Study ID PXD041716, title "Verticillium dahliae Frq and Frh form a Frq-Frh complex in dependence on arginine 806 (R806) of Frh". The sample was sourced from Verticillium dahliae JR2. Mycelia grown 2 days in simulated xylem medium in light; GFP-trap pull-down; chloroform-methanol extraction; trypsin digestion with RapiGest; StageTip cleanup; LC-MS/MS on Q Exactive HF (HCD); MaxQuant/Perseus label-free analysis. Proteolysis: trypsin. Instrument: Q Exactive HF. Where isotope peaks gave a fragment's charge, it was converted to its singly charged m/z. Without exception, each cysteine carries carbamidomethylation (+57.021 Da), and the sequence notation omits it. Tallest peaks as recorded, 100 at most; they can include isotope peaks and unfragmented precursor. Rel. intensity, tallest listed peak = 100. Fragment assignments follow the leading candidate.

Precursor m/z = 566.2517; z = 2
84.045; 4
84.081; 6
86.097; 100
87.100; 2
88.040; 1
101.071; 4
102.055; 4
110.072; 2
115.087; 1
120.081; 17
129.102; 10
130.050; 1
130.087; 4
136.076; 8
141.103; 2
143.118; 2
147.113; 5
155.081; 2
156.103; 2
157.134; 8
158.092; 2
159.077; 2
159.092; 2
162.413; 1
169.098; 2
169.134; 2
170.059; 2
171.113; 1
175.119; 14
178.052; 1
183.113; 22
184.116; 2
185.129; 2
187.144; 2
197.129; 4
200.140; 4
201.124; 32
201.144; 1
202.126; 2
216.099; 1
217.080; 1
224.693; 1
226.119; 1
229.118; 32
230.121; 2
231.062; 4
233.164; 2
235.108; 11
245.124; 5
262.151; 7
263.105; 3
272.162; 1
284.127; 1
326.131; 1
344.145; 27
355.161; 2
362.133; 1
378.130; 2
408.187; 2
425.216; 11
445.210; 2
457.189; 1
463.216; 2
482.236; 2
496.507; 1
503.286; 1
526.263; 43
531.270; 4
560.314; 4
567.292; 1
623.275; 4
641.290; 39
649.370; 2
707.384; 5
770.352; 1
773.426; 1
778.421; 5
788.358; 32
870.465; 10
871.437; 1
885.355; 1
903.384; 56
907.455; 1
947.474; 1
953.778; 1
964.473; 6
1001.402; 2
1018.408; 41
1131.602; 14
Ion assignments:
  86.097 imm(L/I)
  87.100 imm(L/I) isotope
  88.040 imm(D)
  120.081 imm(F)
  136.076 imm(Y)
  158.092 y1-NH3
  175.119 y1
  201.124 a2
  202.126 a2 isotope
  217.080 internal-DT
  229.118 b2
  230.121 b2 isotope
  231.062 internal-DD
  235.108 internal-DF-CO
  245.124 y2-NH3
  262.151 y2
  263.105 internal-DF
  326.131 b3-H2O
  344.145 b3
  378.130 internal-DDF
  408.187 y3-NH3
  425.216 y3
  526.263 y4
  623.275 y5-H2O
  641.290 y5
  770.352 y6-H2O
  788.358 y6
  903.384 y7
  1018.408 y8
Plausible peptides:
* LDDFDTYSR (prob. 99%)
Modified residues: none
Elemental formula: C49H70N12O19
Calculated monoisotopic mass: 1130.4880 Da
Precursor error: +0.7 ppm
Bond coverage: 8 of 8
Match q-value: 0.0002
Cleavage: one end was not made by the enzyme
Order not fixed by the main ion series: none